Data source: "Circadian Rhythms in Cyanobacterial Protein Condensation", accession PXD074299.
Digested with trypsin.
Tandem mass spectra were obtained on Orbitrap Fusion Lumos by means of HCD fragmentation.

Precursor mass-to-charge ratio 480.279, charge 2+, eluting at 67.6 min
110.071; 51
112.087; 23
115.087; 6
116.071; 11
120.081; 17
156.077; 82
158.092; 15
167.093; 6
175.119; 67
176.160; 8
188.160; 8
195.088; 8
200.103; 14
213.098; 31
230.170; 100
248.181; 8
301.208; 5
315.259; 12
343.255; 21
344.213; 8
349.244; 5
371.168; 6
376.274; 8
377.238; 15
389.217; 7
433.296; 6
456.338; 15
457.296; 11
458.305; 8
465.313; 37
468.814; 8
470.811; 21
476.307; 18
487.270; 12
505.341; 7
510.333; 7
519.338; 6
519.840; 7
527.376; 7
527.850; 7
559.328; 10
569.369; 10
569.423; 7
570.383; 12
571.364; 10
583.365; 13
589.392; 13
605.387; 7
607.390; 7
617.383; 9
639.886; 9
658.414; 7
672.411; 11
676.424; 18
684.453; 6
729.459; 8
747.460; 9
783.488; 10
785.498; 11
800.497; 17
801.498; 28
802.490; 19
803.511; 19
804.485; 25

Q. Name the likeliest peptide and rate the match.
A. (+229.16)-FVLSAGH 99%

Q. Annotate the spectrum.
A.
tag ion	230.17
y1	156.08
imm. H	110.07
y2	213.10
b6	804.49
b2	476.31
b4	676.42
imm. F	120.08
b1	377.24
b3	589.39
b5	747.46
y2-H2O	195.09
b4-H2O	658.41
y4	371.17
a1	349.24

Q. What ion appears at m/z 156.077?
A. The annotation at m/z 156.077 is y1, which stands for the last residue (H), charge 1+.

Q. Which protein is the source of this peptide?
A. Transketolase (Synpcc7942_0538, Q31QU9), residues 65 to 71.

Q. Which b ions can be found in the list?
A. b1, b2, b3, b4, b5 and b6.

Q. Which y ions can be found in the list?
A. y1, y2 and y4.